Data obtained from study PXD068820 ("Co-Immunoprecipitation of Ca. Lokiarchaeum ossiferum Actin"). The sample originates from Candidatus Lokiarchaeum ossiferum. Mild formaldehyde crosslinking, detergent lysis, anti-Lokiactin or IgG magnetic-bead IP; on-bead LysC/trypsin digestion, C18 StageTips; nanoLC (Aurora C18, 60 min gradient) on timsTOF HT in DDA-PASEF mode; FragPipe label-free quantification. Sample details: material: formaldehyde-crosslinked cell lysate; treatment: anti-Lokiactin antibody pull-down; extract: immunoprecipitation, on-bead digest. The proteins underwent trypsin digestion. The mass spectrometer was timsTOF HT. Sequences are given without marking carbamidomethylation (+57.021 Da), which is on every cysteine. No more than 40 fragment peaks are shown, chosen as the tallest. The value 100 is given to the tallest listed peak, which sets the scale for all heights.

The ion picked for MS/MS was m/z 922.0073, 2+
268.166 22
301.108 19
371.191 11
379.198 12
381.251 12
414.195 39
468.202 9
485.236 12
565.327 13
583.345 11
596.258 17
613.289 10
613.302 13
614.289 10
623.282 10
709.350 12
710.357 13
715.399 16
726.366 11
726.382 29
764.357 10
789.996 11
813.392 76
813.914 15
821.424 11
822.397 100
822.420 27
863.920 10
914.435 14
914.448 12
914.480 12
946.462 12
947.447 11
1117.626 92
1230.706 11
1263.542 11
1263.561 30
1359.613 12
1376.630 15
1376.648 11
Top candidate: DANIAQIPEQLEFVKK
ID confidence: 0.90
Other candidates: -
Modified residues: none; Intensity explained: 32%; From protein: F420-non-reducing hydrogenase vhc subunit A (NEF87_001639, A0ABY6HPB6); Protein positions: 186-201; Taxon: Candidatus Lokiarchaeum; Precursor neutral mass: 1842.000 Da; Residues whose order the peaks leave open: D1-I4, P8-K16
Marked peaks:
m/z 371.191: EQL internal
m/z 414.195: b4+
m/z 468.202: b5-NH3+
m/z 485.236: b5+
m/z 596.258: b6-NH3+
m/z 613.289: b6+
m/z 709.350: b7-NH3+
m/z 715.399: y12++
m/z 726.382: b7+
m/z 1117.626: y9+
m/z 1230.706: y10+